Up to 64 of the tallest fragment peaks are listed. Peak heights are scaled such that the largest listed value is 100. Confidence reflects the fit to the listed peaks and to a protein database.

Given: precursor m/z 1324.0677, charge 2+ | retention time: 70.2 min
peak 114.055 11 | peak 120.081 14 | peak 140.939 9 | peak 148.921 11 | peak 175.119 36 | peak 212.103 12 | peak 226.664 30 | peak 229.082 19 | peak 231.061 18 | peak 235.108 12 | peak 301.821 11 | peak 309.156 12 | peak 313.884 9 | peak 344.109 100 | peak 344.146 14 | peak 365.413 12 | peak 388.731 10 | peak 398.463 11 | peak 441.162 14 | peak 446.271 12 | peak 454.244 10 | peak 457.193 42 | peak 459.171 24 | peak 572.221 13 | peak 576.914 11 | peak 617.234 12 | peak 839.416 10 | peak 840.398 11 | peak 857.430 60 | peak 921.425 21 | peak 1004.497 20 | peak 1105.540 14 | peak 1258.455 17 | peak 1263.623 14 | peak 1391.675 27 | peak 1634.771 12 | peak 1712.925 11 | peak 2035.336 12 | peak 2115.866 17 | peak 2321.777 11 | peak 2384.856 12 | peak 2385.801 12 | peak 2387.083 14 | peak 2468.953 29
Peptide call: [Acetyl]-ADDLDFETGDAGASATFPM[Oxidation]QCSALR
Probability: 90%
Chemical formula: C110H167N29O43S2
Calculated monoisotopic mass: 2646.1214 Da
Matched intensity: 54%
Measured neutral mass: 2646.121 Da
Fragment annotation: 344.109 [b3], 857.430 [y8-CH4SO], 457.193 [b4], 175.119 [y1], 1391.675 [y14-CH4SO], 459.171 [int. DDLD], 921.425 [y8], 1004.497 [y9-CH4SO], 229.082 [b2], 1105.540 [y10-CH4SO], 1263.623 [y12-CH4SO], 120.081 [imm F], 344.146 [int. DDL], 572.221 [b5], 446.271 [y4], 114.055 [b1]

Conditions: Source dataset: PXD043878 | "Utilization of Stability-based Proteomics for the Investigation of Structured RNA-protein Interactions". Taxonomy: Homo sapiens. Sample conditions: strain: LNCaP; material: nuclear lysate. Proteolysis was carried out with trypsin. Data were collected with HCD fragmentation on Orbitrap Exploris 480.